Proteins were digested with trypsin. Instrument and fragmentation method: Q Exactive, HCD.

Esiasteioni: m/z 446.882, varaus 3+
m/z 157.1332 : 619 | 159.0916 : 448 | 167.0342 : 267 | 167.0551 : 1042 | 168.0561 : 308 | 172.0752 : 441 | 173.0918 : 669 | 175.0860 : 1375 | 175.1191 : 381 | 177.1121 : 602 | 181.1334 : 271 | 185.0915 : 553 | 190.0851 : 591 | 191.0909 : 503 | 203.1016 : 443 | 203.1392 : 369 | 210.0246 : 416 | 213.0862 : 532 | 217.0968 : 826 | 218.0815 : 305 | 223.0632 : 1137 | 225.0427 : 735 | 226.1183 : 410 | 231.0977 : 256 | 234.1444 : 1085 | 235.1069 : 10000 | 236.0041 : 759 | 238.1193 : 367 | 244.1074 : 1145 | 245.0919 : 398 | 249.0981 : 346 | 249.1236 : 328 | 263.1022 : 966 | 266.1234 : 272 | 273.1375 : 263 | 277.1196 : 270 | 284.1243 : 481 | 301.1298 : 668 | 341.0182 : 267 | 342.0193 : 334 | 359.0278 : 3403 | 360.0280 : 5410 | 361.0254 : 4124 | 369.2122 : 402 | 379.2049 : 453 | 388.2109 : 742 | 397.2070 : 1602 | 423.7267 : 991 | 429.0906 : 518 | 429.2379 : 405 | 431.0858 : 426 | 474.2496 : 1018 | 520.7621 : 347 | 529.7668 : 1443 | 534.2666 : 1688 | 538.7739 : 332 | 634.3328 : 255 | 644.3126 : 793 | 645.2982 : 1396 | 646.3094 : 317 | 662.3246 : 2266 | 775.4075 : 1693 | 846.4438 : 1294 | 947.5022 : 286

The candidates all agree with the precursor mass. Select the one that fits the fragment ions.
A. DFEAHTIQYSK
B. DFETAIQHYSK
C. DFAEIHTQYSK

It is B, DFETAIQHYSK. How many b and y ions does each candidate match? 6 for A, 11 for B and 4 for C.

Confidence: 0.99
Interpreted peaks: 235.1069 a2, 662.3246 y5, 775.4075 y6, 534.2666 y4, 397.2070 y3, 529.7668 y9-H2O^2, 645.2982 y5-NH3, 846.4438 y7, 234.1444 y2, 474.2496 y8^2, 423.7267 y7^2, 263.1022 b2, 644.3126 y5-H2O, 388.2109 y6^2, 173.0918 int TA, 301.1298 int HY, 213.0862 int ET-H2O, 203.1016 int ET-CO, 245.0919 b2-H2O, 538.7739 y9^2, 249.1236 int FE-CO, 266.1234 int QH, 277.1196 int FE, 231.0977 int ET